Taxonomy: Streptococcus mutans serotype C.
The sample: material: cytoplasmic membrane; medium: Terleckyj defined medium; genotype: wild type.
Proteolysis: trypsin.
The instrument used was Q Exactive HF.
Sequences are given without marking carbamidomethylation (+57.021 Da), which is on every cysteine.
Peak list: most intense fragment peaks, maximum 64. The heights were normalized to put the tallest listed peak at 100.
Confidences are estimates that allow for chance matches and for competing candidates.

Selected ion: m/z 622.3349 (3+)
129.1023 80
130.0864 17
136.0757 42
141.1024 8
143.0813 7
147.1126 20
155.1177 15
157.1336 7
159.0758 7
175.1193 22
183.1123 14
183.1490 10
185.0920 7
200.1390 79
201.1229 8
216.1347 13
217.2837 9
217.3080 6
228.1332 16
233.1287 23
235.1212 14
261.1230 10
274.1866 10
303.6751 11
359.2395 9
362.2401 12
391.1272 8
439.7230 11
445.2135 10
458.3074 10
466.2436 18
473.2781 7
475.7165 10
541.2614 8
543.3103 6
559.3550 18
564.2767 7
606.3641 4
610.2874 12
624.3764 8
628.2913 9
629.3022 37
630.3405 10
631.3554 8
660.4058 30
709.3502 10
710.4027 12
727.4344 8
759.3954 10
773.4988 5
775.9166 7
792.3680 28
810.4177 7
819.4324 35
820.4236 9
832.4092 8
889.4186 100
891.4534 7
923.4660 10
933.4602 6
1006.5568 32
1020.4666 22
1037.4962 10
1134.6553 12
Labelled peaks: 129.10 [y(1)-H2O] | 130.09 [y(1)-NH3] | 147.11 [y(1)] | 200.14 [a(2)] | 228.13 [b(2)] | 362.24 [y(3)] | 391.13 [int SMGD] | 606.36 [y(5)] | 624.38 [y(11)++] | 710.40 [y(13)++] | 775.92 [y(14)++] | 819.43 [y(15)++] | 1006.56 [y(9)] | 1134.66 [y(10)]
Assignment: NISMGDLKGTLEMISKK 0.99
PTMs: none | Calculated monoisotopic mass: 1863.9798 Da | Precursor error: +1.6 ppm | Backbone bonds with an ion: 9 of 16 | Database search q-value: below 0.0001 | Measured neutral mass: 1863.983 Da | Order not shown by the fragments: N1-I2, G5-D6, G9-E12, M13-I14, S15-K16
Another precursor seems to contribute: ASAETVSVVMPYYGYAR [z=3] - 159.08 [b(2)] | 175.12 [y(1)] | 466.24 [y(4)] | 629.30 [y(5)] | 792.37 [y(6)] | 889.42 [y(7)] | 1020.47 [y(8)]